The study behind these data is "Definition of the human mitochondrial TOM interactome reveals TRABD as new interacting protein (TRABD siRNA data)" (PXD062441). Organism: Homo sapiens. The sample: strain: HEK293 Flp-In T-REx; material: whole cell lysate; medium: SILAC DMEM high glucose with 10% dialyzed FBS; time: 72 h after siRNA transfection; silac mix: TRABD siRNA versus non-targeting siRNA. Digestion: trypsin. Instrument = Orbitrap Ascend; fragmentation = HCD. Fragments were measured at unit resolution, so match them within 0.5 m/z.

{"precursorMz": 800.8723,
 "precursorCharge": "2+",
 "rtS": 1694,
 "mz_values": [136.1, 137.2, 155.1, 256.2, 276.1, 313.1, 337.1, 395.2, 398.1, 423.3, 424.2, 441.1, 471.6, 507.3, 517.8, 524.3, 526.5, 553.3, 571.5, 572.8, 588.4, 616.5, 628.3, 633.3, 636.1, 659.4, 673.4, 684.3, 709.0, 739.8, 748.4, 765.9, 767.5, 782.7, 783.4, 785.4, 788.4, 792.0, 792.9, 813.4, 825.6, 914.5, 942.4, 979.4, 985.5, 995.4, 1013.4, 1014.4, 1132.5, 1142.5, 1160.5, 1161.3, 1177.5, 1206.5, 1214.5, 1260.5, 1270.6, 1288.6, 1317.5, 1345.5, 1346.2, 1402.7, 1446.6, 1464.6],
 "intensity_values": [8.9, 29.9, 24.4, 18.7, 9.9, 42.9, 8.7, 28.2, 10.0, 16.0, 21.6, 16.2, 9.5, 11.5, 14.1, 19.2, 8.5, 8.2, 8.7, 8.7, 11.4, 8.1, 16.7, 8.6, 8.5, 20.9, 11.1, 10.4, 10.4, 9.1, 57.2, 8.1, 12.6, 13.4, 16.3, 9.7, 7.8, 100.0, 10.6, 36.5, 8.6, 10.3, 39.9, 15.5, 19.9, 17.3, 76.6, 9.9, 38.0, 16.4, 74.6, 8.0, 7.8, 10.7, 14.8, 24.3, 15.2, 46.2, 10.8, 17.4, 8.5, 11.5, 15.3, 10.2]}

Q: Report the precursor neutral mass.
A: 1599.730 Da, i.e. (m/z − 1.00728) × 2.

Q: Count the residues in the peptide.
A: It has 13 residues.

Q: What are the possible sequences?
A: R(+10)LDEC(cam)EEAFQGTK(+8)
Estimated confidence: very high, 99%

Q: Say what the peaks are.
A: {"y1": 155.1, "y2": 256.2, "y3": 313.1, "y5": 588.4, "y6": 659.4, "y7": 788.4, "y10": 1206.5, "b3": 395.2, "b4": 524.3, "b5": 684.3, "b6": 813.4, "b7": 942.4, "b8": 1013.4, "b9": 1160.5, "b10": 1288.6, "b11": 1345.5, "b11^2": 673.4, "b12": 1446.6, "y1-18": 137.2, "y4-18": 423.3, "y4-17": 424.2, "b8-18": 995.4, "b9-18": 1142.5, "b10-18": 1270.6, "a6": 785.4, "a9": 1132.5, "a10": 1260.5, "b4-17 or b8^2": 507.3, "parent-18^2": 792.0, "b8 iso1": 1014.4, "b9 iso1": 1161.3}

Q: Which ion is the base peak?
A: m/z 792.0 is identified as parent-18^2, representing the whole peptide after loss of water.

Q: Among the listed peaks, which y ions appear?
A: y1, y2, y3, y5, y6, y7 and y10.

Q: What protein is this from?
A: Proteasome activator complex subunit 3 (PSME3, P61289), residues 88 to 100.

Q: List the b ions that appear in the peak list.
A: b3, b4, b5, b6, b7, b8, b9, b10, b11 and b12.